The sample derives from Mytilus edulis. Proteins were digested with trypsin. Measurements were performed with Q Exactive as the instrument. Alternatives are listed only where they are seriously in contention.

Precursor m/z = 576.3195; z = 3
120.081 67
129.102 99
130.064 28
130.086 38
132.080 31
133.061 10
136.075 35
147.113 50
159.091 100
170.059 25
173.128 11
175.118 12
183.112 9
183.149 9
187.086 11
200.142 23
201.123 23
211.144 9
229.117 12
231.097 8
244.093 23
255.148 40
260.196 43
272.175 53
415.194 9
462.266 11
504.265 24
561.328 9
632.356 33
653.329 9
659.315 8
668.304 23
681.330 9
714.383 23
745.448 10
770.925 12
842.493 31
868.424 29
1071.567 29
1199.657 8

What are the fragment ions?
147.113  y1 +K
260.196  y2 +L
504.265  y4 +DE
632.356  y5 +K
745.448  y6 +L
842.493  y7 +P
1071.567  y9 +DN
1199.657  y10 +K
714.383  y12++ +DL
770.925  y13++ +L
415.194  b3 +WLD
129.102  y1-H2O
130.086  y1-NH3
868.424  b7-NH3
272.175  a2
183.149  internal-PL-CO
201.123  internal-LD-CO
211.144  internal-PL
229.117  internal-LD
159.091  immonium W

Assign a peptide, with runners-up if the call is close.
* WLDLKDNPLKDELK [0.99]

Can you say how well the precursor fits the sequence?
Compared with the calculated m/z (576.3173), the error amounts to +3.8 ppm.

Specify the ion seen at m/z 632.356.
You are looking at y5 at m/z 632.356, which corresponds to the last 5 residues (KDELK), charge 1+.